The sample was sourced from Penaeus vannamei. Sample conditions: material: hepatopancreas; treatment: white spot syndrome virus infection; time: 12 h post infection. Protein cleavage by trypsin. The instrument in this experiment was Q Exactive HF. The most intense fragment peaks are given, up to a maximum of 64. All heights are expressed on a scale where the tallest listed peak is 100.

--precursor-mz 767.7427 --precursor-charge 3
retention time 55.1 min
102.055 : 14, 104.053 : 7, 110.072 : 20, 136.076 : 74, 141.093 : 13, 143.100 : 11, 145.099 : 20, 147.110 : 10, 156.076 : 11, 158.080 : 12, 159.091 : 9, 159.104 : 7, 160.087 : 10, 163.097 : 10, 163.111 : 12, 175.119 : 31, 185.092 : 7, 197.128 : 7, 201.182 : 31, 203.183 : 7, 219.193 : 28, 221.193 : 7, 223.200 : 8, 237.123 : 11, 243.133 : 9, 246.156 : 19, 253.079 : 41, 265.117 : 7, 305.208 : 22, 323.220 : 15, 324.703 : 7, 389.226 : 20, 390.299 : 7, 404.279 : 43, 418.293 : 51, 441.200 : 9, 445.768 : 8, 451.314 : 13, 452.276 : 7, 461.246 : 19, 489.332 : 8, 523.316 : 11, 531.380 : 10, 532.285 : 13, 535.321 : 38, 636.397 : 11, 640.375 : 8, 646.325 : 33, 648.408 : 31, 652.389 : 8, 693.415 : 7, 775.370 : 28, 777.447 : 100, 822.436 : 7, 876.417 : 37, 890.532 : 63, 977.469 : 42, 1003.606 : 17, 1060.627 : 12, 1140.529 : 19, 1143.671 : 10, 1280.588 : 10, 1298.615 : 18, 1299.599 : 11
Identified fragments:
* 102.055 = E immonium
* 104.053 = M immonium
* 136.076 = Y immonium
* 175.119 = y1
* 237.123 = int. TY-CO
* 243.133 = int. IE
* 246.156 = y2
* 265.117 = int. TY
* 404.279 = b1
* 461.246 = y4
* 532.285 = y5
* 535.321 = b2
* 646.325 = y6
* 648.408 = b3
* 775.370 = y7
* 777.447 = b4
* 876.417 = y8
* 890.532 = b5
* 977.469 = y9
* 1140.529 = y10
* 1143.671 = b8-H2O
* 1280.588 = y12-H2O
Match: [iTRAQ8plex]-VMIELLGTYTTENASQAR
Confidence: 99%
Calculated monoisotopic mass: 2300.1989 Da | Precursor mass error: +3.2 ppm | Matched intensity: 54% | Bonds covered: 14 of 17 | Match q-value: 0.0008 | Source protein: Eukaryotic translation initiation factor 3 subunit M (C7M84_014514, A0A3R7QHA0) | Location: 189-206 | Organism: Penaeus vannamei | Measured neutral mass: 2300.206 Da | Order not shown by the fragments: L6-T8, S15-Q16